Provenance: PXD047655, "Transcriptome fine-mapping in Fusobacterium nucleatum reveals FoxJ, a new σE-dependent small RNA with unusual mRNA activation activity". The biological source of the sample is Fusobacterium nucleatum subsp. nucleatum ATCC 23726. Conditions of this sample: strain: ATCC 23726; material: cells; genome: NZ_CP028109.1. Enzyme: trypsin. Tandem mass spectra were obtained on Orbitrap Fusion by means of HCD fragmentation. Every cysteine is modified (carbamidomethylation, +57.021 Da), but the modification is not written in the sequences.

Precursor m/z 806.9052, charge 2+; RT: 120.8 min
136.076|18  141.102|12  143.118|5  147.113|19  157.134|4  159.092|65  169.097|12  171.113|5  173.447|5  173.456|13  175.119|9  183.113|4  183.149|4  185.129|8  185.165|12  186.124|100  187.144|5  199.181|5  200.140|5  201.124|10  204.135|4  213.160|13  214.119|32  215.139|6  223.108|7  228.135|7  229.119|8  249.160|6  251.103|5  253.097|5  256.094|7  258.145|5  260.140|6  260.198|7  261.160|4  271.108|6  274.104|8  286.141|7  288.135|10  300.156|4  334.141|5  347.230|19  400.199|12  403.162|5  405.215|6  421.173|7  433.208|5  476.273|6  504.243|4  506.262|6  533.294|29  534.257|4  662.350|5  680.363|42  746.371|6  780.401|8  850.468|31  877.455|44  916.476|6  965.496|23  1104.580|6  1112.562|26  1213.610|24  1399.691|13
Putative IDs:
* NVWTFDGIFGESLK | 0.99
Monoisotopic mass: 1611.7933 Da
Error: +1.6 ppm
Matched intensity: 65%
Stretches of unproven order: N1-V2, G7-I8
Labelled peaks: int(GI-CO) = 143.12; y1 = 147.11; immonium W = 159.09; int(GI) = 171.11; int(SL-H2O) = 183.11; a2 = 186.12; int(SL) = 201.12; b2 = 214.12; int(GES-H2O) = 256.09; int(WT-CO) = 260.14; y2 = 260.20; int(IF) = 261.16; int(GES) = 274.10; int(DGI) = 286.14; int(WT) = 288.14; int(FGE) = 334.14; y3 = 347.23; b3 = 400.20; int(TFDG) = 421.17; y4 = 476.27; y5 = 533.29; y6-H2O = 662.35; y6 = 680.36; y8 = 850.47; y9 = 965.50; y10 = 1112.56; y11 = 1213.61; y12 = 1399.69
Probably co-isolated: IVIADATKPMDVLHAVLEANDGK, 3+, precursor 807.44. Ions: y2 = 204.14; b2 = 213.16; y4 = 433.21; y5 = 504.24; y7 = 746.37; y9 = 916.48